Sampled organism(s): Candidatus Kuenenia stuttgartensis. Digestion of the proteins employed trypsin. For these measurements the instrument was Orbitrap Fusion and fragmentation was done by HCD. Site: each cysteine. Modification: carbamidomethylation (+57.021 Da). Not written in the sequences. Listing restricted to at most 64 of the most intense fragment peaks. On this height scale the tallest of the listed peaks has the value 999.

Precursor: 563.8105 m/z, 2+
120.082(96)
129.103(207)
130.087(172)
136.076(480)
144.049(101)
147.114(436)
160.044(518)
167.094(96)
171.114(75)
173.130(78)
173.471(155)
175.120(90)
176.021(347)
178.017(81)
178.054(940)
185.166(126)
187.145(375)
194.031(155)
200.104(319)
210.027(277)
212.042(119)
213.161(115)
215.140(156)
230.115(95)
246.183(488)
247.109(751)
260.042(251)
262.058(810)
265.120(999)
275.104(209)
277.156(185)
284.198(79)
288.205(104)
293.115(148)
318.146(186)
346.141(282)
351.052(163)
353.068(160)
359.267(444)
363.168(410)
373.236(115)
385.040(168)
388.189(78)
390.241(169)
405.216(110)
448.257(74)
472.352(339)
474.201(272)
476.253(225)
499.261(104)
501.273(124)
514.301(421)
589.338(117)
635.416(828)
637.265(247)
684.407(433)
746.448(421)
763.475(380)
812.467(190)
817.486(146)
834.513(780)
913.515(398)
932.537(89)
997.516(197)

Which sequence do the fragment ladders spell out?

Neutral mass 1125.606 Da (precursor m/z 563.8105, 2+).

y ions: C-terminus first, starting mass water plus a proton (19.018):
y1 147.114: +128.096 = K
y2 246.183: +99.069 = V
y3 359.267: +113.084 = L/I
y4 472.352: +113.085 = L/I
y5 635.416: +163.064 = Y
y6 763.475: +128.059 = Q
y7 834.513: +71.038 = A
From the last y ion to the whole peptide (MH+): 292.10 = maybe E + Y; order not shown

What the steps support is <292.10>AQYLLVK; they leave the rest open. Leu and Ile weigh the same, so both are written L.

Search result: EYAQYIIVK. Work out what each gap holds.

292.10 Da is EY, whose residues add up to 292.106.
The whole peptide comes to 1125.607 Da, against 1125.606 measured.

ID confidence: 99%
Annotation: 147.114 y1; 246.183 y2; 359.267 y3; 472.352 y4; 635.416 y5; 763.475 y6; 834.513 y7; 293.115 b2; 129.103 y1-18; 130.087 y1-17; 746.448 y6-17; 817.486 y7-17; 275.104 b2-18; 346.141 b3-18; 474.201 b4-18; 637.265 b5-18; 265.120 a2; 363.168 internal YAQ; 390.241 internal YII; 405.216 internal QYI; 476.253 internal AQYI; 136.076 imm Y